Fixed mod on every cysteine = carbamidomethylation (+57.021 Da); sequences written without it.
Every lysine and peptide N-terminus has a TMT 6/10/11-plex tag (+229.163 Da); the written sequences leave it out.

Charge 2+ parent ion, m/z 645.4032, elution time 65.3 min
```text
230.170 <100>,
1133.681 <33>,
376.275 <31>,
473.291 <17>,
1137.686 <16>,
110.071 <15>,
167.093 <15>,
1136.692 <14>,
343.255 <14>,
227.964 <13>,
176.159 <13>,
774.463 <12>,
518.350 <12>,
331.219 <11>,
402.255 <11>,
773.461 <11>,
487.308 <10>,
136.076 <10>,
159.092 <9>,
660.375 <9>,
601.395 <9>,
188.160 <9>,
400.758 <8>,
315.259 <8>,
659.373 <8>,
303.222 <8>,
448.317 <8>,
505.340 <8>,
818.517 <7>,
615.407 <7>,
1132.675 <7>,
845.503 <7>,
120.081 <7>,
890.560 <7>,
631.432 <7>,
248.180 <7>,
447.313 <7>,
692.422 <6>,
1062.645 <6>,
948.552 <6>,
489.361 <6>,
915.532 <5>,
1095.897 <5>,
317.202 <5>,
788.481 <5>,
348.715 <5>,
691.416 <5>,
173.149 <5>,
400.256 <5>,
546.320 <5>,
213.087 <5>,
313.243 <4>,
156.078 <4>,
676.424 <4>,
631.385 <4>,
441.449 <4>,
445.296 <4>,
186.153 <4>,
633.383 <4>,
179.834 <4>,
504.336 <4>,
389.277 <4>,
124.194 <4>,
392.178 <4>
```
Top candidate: TAAWLAAK
Chance of being right: 99%
Formula: C55[13C]8H102N12[15N]2O14
Matched intensity: 36%
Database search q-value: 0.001
Residues the ladder does not order: none
Ion assignments: 376.275 = y1, 447.313 = y2, 518.350 = y3, 631.432 = y4, 331.219 = b1, 402.255 = b2, 473.291 = b3, 659.373 = b4, 303.222 = a1, 445.296 = a3, 159.092 = imm W, 230.170 = tag ion

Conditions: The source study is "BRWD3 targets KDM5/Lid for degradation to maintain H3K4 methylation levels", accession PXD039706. Derived from Drosophila melanogaster. Recorded for this sample: material: embryos; time: 18-24 h after egg laying; extract: anti-HA immunoprecipitation; mixed conditions: BRWD3-HA IP and Oregon-R control IP, 3 replicates each. Protease: trypsin. The fragmentation method was HCD, and the measurements were made on Orbitrap Fusion.